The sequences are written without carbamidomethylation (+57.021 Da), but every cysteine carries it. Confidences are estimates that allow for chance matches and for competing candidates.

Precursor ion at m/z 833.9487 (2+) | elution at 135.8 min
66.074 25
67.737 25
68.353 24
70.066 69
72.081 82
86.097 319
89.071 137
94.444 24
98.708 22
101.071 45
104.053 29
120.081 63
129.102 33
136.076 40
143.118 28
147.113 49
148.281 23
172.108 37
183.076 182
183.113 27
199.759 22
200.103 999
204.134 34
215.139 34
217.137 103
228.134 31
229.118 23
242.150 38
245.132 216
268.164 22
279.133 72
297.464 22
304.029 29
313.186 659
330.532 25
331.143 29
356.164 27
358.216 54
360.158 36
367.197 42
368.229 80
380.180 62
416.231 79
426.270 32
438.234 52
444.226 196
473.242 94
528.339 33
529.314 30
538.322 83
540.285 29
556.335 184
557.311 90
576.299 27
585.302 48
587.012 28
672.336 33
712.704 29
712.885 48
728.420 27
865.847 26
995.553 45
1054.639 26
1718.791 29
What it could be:
1. AQLMLDPTVLFAGYK: high
Mods: none
Calculated monoisotopic mass: 1665.8800 Da
Mass error: +1.7 ppm
Backbone bonds with an ion: 9 of 14
Protein match: DNA-directed RNA polymerase II subunit RPB11 (CNAG_03730, J9VIJ3)
Position in protein: 48-62
Order not fixed by the main ion series: A1-Q2, P7-L10, G13-Y14
Matched peaks: 147.113 [y1+]; 367.197 [y3+]; 438.234 [y4+]; 585.302 [y5+]; 995.553 [y9+]; 200.103 [b2+]; 313.186 [b3+]; 444.226 [b4+]; 557.311 [b5+]; 672.336 [b6+]; 129.102 [y1-H2O+]; 183.076 [b2-NH3+]; 540.285 [b5-NH3+]; 172.108 [a2+]; 416.231 [a4+]; 529.314 [a5+]; 217.137 [int(LM-CO)]; 229.118 [int(LD)]; 242.150 [int(QL)]; 245.132 [int(LM)]; 358.216 [int(LML)]; 360.158 [int(MLD)]; 473.242 [int(LMLD)]; 70.066 [immonium P]; 72.081 [immonium V]; 86.097 [immonium L/I]; 101.071 [immonium Q]; 104.053 [immonium M]; 120.081 [immonium F]; 136.076 [immonium Y]

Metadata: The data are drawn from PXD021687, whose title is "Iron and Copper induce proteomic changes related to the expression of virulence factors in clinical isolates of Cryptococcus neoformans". Taxonomy: Cryptococcus neoformans VNI. Sample details: strain: clinical isolate 2807 (VNI); material: cytoplasmic protein extract of yeast cells; medium: minimal medium. Digestion protease: trypsin. Note that the instrument was Q Exactive HF.